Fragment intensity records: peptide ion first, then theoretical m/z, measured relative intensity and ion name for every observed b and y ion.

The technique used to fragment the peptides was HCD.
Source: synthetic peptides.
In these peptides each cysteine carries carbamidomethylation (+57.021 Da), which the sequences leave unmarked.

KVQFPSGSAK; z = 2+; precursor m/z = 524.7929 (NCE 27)
147.113 (14) y1
218.150 (6) y2
228.171 (17) b2
273.648 (3) y6^2
305.182 (3) y3
356.229 (14) b3
362.203 (3) y4
411.211 (3) y8^2
416.222 (2) b8^2
449.235 (2) y5
460.745 (3) y9^2
503.298 (15) b4
546.288 (59) y6
687.382 (1) b6
693.357 (60) y7
744.404 (3) b7
821.415 (100) y8
831.436 (7) b8
902.473 (18) b9
920.484 (79) y9

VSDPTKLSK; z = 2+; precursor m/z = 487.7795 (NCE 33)
147.113 (35) y1
187.108 (31) b2
234.145 (8) y2
302.135 (7) b3
337.216 (49) y6^2
347.229 (10) y3
394.729 (16) y7^2
438.245 (21) y8^2
475.324 (12) y4
576.372 (12) y5
673.424 (100) y6
788.451 (32) y7
828.446 (3) b8
875.483 (54) y8

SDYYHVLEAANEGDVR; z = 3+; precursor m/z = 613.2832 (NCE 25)
175.119 (10) y1
203.066 (25) b2
274.187 (54) y2
345.164 (21) y6^2
366.130 (1) b3
380.683 (12) y7^2
383.164 (2) b6^2
389.214 (6) y3
416.201 (5) y8^2
439.706 (9) b7^2
446.236 (79) y4
504.227 (28) b8^2
539.746 (48) b9^2
575.278 (65) y5
632.286 (5) b11^2
666.252 (15) b5
689.321 (100) y6
696.807 (12) b12^2
736.860 (5) y13^2
760.358 (32) y7
765.320 (27) b6
818.392 (23) y14^2
831.396 (20) y8
875.905 (7) y15^2
878.404 (31) b7
960.438 (11) y9
1007.447 (49) b8
1073.522 (5) y10
1078.484 (63) b9
1149.521 (36) b10
1263.564 (7) b11

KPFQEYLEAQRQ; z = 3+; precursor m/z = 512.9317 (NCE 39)
147.076 (23) y1
226.155 (13) b2
251.145 (1) b4^2
251.640 (2) y4^2
303.178 (21) y2
315.666 (1) b5^2
373.223 (4) b3
431.236 (26) y3
501.282 (9) b4
502.273 (77) y4
630.325 (49) b5
631.316 (100) y5
744.400 (23) y6
793.388 (37) b6
906.472 (8) b7
907.463 (6) y7

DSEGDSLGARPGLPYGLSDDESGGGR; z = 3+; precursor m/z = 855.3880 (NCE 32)
175.119 (7) y1
203.066 (16) b2
289.162 (2) y3
332.109 (3) b3
346.183 (8) y4
389.130 (9) b4
433.215 (22) y5
504.157 (5) b5
562.258 (40) y6
591.189 (5) b6
606.760 (2) y12^2
628.299 (3) b13^2
655.286 (26) y13^2
677.285 (36) y7
704.273 (3) b7
788.866 (6) y16^2
792.312 (19) y8
866.916 (15) y17^2
879.344 (60) y9
902.435 (15) y18^2
930.945 (100) y19^2
987.487 (32) y20^2
992.428 (13) y10
1031.003 (55) y21^2
1049.449 (46) y11
1088.517 (16) y22^2
1117.028 (46) y23^2
1142.507 (5) b12
1181.549 (9) y24^2
1212.513 (20) y12
1255.591 (30) b13
1309.566 (31) y13
1515.707 (2) b15
1572.729 (3) b16
1576.724 (8) y16

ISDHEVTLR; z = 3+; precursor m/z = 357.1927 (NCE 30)
175.119 (49) y1
201.123 (7) b2
288.203 (11) y2
377.714 (100) y6^2
389.251 (32) y3
435.227 (16) y7^2
478.743 (55) y8^2
488.319 (61) y4
617.362 (93) y5
754.421 (15) y6

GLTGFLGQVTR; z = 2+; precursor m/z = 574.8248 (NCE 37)
171.113 (23) b2
175.119 (14) y1
272.160 (7) b3
276.167 (9) y2
329.182 (2) b4
337.203 (1) y6^2
375.235 (7) y3
476.250 (3) b5
503.294 (9) y4
560.315 (100) y5
673.399 (73) y6
820.468 (28) y7
877.489 (54) y8
978.537 (34) y9

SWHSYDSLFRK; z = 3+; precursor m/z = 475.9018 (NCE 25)
147.113 (1) y1
225.645 (3) y3^2
274.119 (16) b2
282.187 (4) y4^2
303.214 (3) y2
325.703 (28) y5^2
383.216 (3) y6^2
388.654 (4) b6^2
411.178 (9) b3
432.170 (3) b7^2
450.282 (30) y3
464.748 (3) y7^2
498.210 (3) b4
508.264 (25) y8^2
563.366 (8) y4
576.793 (100) y9^2
640.296 (1) b10^2
650.398 (9) y5
669.833 (3) y10^2
765.425 (5) y6
776.300 (10) b6
863.332 (6) b7
928.489 (3) y7
1015.521 (4) y8

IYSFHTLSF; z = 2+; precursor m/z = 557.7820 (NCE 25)
166.086 (40) y1
253.118 (38) y2
277.155 (34) b2
364.187 (3) b3
375.184 (2) b6^2
376.192 (2) y6^2
431.727 (3) b7^2
467.250 (1) y4
475.243 (6) b8^2
501.240 (3) y8^2
604.309 (9) y5
648.314 (4) b5
749.362 (14) b6
751.377 (7) y6
838.409 (100) y7
862.446 (18) b7
949.478 (19) b8
1001.473 (47) y8

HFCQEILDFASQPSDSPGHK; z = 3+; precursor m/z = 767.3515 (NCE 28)
147.113 (2) y1
284.172 (2) y2
285.135 (4) b2
351.637 (6) b5^2
408.179 (11) b6^2
412.698 (21) y8^2
438.246 (11) y4
445.165 (1) b3
464.721 (9) b7^2
520.244 (2) y10^2
522.234 (11) b8^2
525.278 (9) y5
555.762 (2) y11^2
573.224 (3) b4
595.769 (7) b9^2
629.297 (2) y12^2
631.287 (6) b10^2
640.305 (4) y6
674.803 (5) b11^2
702.266 (16) b5
727.337 (7) y7
815.350 (26) b6
824.390 (100) y8
928.435 (12) b7
952.448 (2) y9
1039.480 (16) y10
1043.462 (43) b8
1110.517 (5) y11
1190.530 (7) b9
1257.586 (1) y12
1261.567 (7) b10
1348.599 (3) b11
1372.613 (2) y13
1476.658 (2) b12

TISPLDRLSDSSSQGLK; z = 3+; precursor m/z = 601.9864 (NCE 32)
147.113 (9) y1
215.139 (20) b2
260.197 (2) y2
302.171 (4) b3
317.218 (4) y3
532.309 (2) y5
589.312 (5) y11^2
593.309 (3) b11^2
619.341 (2) y6
646.826 (4) y12^2
703.368 (10) y13^2
706.373 (7) y7
751.894 (34) y14^2
795.410 (100) y15^2
821.400 (2) y8
851.952 (2) y16^2
908.432 (2) y9